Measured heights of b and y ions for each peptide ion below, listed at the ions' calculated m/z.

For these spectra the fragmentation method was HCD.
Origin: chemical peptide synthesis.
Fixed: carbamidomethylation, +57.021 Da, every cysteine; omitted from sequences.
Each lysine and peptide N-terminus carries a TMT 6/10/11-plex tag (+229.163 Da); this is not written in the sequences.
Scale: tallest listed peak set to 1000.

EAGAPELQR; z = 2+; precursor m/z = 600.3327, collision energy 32
mz=175.119 int=680 = y1, mz=303.178 int=50 = y2, mz=359.213 int=440 = b1, mz=416.262 int=470 = y3, mz=430.250 int=200 = b2
mz=487.271 int=200 = b3, mz=558.308 int=1000 = b4, mz=642.357 int=220 = y5, mz=655.361 int=40 = b5, mz=713.394 int=50 = y6
mz=770.416 int=230 = y7, mz=784.404 int=930 = b6, mz=841.453 int=500 = y8, mz=897.488 int=320 = b7, mz=1025.547 int=210 = b8

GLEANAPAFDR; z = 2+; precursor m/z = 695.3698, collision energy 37
mz=175.119 int=1000 = y1, mz=287.192 int=260 = b1, mz=290.146 int=70 = y2, mz=400.276 int=210 = b2, mz=437.214 int=50 = y3
mz=508.251 int=30 = y4, mz=529.318 int=470 = b3, mz=600.355 int=280 = b4, mz=605.304 int=260 = y5, mz=676.341 int=150 = y6
mz=714.398 int=800 = b5, mz=785.435 int=680 = b6, mz=790.384 int=120 = y7, mz=861.421 int=350 = y8, mz=882.488 int=40 = b7
mz=953.525 int=170 = b8, mz=990.464 int=170 = y9, mz=1100.594 int=30 = b9, mz=1103.548 int=90 = y10, mz=1215.621 int=250 = b10

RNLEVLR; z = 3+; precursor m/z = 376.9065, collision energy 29
mz=175.119 int=620 = y1, mz=193.639 int=200 = b1++, mz=194.139 int=60 = y3++, mz=250.661 int=240 = b2++, mz=288.203 int=340 = y2
mz=307.203 int=70 = b3++, mz=371.724 int=1000 = b4++, mz=372.224 int=280 = y6++, mz=386.271 int=30 = b1, mz=387.271 int=820 = y3
mz=421.258 int=610 = b5++, mz=477.800 int=380 = b6++, mz=516.314 int=570 = y4, mz=629.398 int=200 = y5, mz=742.441 int=90 = b4
mz=743.441 int=130 = y6, mz=841.509 int=90 = b5